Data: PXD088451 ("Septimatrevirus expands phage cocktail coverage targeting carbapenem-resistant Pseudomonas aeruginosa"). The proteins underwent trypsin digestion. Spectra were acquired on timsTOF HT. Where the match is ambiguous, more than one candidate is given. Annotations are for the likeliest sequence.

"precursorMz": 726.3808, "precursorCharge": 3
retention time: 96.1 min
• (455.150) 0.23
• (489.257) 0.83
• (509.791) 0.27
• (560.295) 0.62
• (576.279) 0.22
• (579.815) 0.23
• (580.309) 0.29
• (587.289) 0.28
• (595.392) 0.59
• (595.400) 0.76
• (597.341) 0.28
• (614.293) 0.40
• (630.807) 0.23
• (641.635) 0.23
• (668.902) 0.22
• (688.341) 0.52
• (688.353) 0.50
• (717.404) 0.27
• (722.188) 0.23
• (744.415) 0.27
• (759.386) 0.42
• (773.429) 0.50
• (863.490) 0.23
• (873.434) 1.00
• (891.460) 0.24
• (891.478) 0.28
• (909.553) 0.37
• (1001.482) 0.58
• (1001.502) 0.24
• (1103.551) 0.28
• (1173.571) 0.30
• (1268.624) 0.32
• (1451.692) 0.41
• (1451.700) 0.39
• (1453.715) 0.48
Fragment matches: 489.257 y_3 | 560.295 y_4 | 580.309 b_5-NH3 | 587.289 y_10(2+) | 597.341 b_5 | 688.353 y_5 | 744.415 b_6 | 759.386 y_6 | 873.434 y_7 | 891.478 b_7 | 1001.482 y_8 | 1173.571 y_10
Candidate: IQNQLFFIATQNAQAWQR
Match confidence: 0.99
Modified residues: none
Chemical formula: C99H149N29O27
Calculated mass: 2176.1178 Da
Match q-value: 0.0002
Protein match: Tail fiber protein (A0A6M4B7C7)
Observed mass: 2176.121 Da